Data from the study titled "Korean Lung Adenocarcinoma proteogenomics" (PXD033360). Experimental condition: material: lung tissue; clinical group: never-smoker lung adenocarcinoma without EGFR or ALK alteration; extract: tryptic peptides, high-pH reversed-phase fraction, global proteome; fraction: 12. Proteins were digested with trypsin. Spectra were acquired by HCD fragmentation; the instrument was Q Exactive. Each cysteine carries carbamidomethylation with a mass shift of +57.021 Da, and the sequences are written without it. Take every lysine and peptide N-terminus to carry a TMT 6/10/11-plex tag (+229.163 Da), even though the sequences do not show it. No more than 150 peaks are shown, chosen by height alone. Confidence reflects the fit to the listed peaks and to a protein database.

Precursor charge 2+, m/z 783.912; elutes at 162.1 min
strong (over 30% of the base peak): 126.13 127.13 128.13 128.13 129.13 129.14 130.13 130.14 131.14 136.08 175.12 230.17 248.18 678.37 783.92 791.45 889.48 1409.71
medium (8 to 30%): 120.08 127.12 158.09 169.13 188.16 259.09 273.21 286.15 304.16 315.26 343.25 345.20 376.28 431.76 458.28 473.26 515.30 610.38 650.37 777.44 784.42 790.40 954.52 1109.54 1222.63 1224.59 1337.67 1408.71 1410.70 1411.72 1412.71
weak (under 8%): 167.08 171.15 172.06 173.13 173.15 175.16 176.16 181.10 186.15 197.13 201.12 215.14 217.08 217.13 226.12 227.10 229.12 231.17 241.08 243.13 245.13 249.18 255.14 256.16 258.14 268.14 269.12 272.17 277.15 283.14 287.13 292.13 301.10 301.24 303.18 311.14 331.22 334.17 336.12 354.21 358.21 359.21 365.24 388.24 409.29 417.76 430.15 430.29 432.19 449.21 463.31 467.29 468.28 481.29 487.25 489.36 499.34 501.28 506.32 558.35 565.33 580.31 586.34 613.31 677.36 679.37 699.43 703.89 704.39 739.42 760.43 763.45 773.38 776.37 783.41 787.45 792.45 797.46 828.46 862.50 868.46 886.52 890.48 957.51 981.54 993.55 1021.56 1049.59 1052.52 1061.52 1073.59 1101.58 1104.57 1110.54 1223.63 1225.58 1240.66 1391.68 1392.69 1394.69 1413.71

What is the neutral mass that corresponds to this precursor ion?
1565.809 Da [(m/z − 1.00728) × 2].

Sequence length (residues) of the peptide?
10 residues long.

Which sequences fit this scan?
DLGYIYFYQR
Confidence: high, 99%

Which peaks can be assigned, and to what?
- 120.08: imm. F
- 126.13: tag reporter
- 127.12: tag reporter
- 127.13: tag reporter
- 128.13: tag reporter
- 128.13: tag reporter
- 129.13: tag reporter
- 129.14: tag reporter
- 130.13: tag reporter
- 130.14: tag reporter
- 131.14: tag reporter
- 136.08: imm. Y
- 158.09: y1-17
- 175.12: y1
- 230.17: tag ion
- 231.17: tag ion+i
- 286.15: y2-17
- 303.18: y2
- 334.17: LGY internal
- 345.20: b1
- 430.29: a2
- 458.28: b2
- 515.30: b3
- 613.31: y4
- 650.37: a4
- 678.37: b4
- 679.37: b4+i
- 763.45: a5
- 776.37: y5
- 783.92: parent^2
- 784.42: parent^2+i
- 791.45: b5
- 954.52: b6
- 1052.52: y7
- 1073.59: a7
- 1101.58: b7
- 1109.54: y8
- 1110.54: y8+i
- 1222.63: y9
- 1223.63: y9+i

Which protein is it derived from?
Ubiquitin carboxyl-terminal hydrolase 5 (USP5, P45974), residues 846 to 855.

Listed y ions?
y1, y2, y4, y5, y7, y8 and y9.